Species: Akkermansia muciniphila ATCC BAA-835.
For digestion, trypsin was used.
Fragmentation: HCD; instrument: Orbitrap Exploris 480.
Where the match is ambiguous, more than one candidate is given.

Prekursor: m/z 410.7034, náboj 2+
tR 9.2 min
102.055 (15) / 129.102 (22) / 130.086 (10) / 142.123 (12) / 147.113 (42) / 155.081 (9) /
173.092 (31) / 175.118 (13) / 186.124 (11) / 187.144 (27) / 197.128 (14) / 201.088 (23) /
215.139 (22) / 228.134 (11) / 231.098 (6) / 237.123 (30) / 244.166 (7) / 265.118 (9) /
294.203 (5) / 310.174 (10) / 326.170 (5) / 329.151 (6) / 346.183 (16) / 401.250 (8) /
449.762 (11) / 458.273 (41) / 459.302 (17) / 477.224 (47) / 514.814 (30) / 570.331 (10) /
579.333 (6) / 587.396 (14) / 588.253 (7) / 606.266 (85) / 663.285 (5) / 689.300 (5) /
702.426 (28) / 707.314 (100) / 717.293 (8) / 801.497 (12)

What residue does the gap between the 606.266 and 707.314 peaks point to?
The match is threonine (T): gap 101.048, residue mass 101.048.

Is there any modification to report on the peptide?
No modifications to list.

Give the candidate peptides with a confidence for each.
ITEMGNR
Confidence: 99%

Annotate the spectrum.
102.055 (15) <immonium E> / 129.102 (22) <n/a> / 130.086 (10) <n/a> / 142.123 (12) <n/a> / 147.113 (42) <n/a> / 155.081 (9) <n/a> /
173.092 (31) <n/a> / 175.118 (13) <y1> / 186.124 (11) <n/a> / 187.144 (27) <a2> / 197.128 (14) <b2-H2O> / 201.088 (23) <n/a> /
215.139 (22) <b2> / 228.134 (11) <n/a> / 231.098 (6) <internal-TE> / 237.123 (30) <n/a> / 244.166 (7) <n/a> / 265.118 (9) <n/a> /
294.203 (5) <n/a> / 310.174 (10) <n/a> / 326.170 (5) <b3-H2O> / 329.151 (6) <n/a> / 346.183 (16) <y3> / 401.250 (8) <n/a> /
449.762 (11) <n/a> / 458.273 (41) <n/a> / 459.302 (17) <n/a> / 477.224 (47) <y4> / 514.814 (30) <n/a> / 570.331 (10) <n/a> /
579.333 (6) <n/a> / 587.396 (14) <n/a> / 588.253 (7) <y5-H2O> / 606.266 (85) <y5> / 663.285 (5) <n/a> / 689.300 (5) <y6-H2O> /
702.426 (28) <n/a> / 707.314 (100) <y6> / 717.293 (8) <n/a> / 801.497 (12) <n/a>
Probably mixed in: AEINVDKGKVR, charge 3, m/z 410.24; its peaks: b2 = 201.088 | y4 = 459.302 | y5 = 587.396 | y6 = 702.426 | y7 = 801.497